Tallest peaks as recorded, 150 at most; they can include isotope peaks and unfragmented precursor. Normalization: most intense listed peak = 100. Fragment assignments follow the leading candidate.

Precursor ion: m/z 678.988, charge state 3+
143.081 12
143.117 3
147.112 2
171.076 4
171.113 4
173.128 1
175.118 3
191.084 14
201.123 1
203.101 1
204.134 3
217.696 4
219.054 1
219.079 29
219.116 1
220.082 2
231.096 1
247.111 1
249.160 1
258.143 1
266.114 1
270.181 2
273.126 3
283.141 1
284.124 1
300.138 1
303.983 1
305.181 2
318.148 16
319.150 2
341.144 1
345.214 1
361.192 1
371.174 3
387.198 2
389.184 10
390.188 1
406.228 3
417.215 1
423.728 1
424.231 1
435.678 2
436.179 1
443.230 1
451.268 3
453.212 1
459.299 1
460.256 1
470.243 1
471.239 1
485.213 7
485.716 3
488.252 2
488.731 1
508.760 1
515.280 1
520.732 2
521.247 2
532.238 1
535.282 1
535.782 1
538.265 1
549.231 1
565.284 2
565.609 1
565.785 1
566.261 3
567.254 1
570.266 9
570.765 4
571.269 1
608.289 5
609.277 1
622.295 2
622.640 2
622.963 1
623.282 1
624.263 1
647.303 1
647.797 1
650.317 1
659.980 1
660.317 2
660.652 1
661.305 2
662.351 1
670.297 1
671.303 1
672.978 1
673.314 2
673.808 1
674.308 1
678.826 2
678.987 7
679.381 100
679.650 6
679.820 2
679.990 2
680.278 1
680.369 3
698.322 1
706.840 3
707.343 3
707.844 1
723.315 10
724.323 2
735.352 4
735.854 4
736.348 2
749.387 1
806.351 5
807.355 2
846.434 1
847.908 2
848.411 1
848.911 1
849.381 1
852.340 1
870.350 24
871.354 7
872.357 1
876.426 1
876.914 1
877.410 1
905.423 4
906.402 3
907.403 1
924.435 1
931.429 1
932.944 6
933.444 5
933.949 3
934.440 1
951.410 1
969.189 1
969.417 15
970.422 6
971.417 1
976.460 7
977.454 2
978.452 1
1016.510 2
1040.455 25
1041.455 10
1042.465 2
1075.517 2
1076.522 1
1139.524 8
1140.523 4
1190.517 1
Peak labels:
143.081	a2
171.076	b2
175.118	y1
266.114	b3-H2O
284.124	b3
341.144	b4
387.198	y3
423.728	y7^2
424.231	y7^2+i
443.230	y8-H2O^2
508.760	y9^2
549.231	b6-NH3
565.284	y10^2
565.785	y10^2+i
566.261	b6
622.295	y18^3
623.282	b7
650.317	y12^2
659.980	y19^3
660.317	y19^3+i
660.652	y19^3+2i
662.351	y5
672.978	p-H2O^3
673.314	p-NH3^3
678.987	p^3
698.322	y13-NH3^2
706.840	y13^2
707.343	y13^2+i
707.844	y13^2+2i
735.352	y14^2
735.854	y14^2+i
749.387	y6
846.434	y7
847.908	y16^2
848.411	y16^2+i
848.911	y16^2+2i
849.381	b9
876.426	y17^2
906.402	b10
907.403	b10+i
924.435	y18-NH3^2
932.944	y18^2
933.444	y18^2+i
933.949	y18^2+2i
1016.510	y9
Proposed sequence: GP(+15.99)P(+15.99)GPQGP(+15.99)P(+15.99)GP(+15.99)P(+15.99)GPSFKPDR
Reliability: 75%

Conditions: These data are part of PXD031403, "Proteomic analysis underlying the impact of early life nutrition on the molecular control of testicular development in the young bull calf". Sample from Bos taurus. Experimental condition: material: testes parenchyma. Cleavage enzyme: trypsin. MS2 spectra: HCD, acquired on Q Exactive.